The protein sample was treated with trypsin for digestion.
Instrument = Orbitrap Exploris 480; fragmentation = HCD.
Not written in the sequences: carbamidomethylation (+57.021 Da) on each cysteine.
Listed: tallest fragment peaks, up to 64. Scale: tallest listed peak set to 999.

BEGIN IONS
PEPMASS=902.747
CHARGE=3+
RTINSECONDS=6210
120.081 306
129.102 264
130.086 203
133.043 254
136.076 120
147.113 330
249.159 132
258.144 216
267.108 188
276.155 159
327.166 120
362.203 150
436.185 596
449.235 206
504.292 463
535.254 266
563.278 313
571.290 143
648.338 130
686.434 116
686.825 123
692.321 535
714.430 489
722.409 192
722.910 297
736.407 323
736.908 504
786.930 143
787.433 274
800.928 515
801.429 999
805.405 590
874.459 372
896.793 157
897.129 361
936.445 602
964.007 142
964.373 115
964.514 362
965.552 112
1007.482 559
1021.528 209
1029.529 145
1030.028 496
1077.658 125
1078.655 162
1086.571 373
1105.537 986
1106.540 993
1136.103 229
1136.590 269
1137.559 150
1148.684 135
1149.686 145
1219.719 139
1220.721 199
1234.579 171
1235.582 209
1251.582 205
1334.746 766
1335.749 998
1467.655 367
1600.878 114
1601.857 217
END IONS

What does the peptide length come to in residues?
23 residues.

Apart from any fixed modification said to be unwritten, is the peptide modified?
Nope.

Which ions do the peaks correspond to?
y1 +K	147.113
y3 +SQ	362.203
y4 +S	449.235
y5 +N	563.278
y6 +E	692.321
y7 +L	805.405
y8 +M	936.445
y9 +A	1007.482
b4	504.292
b6 +PL	714.430
b7 +C	874.459
b8 +F	1021.528
b10 +DD	1251.582
b12 +TD	1467.655
y1-H2O	129.102
y1-NH3	130.086
y2-NH3	258.144
b2-NH3++	120.081
a6	686.434
immonium C(cam)	133.043

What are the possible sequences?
{"VRTFPLCFDDTDMTAMLENSSQK": "very strong"}

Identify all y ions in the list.
y1, y3, y4, y5, y6, y7, y8 and y9.

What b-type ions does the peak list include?
b4, b6, b7, b8, b10 and b12.

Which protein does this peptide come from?
SWI/SNF-related matrix-associated actin-dependent regulator of chromatin subfamily B member 1-A isoform X1 (LOC113503098, A0A7E5WKR5), residues 148 to 170.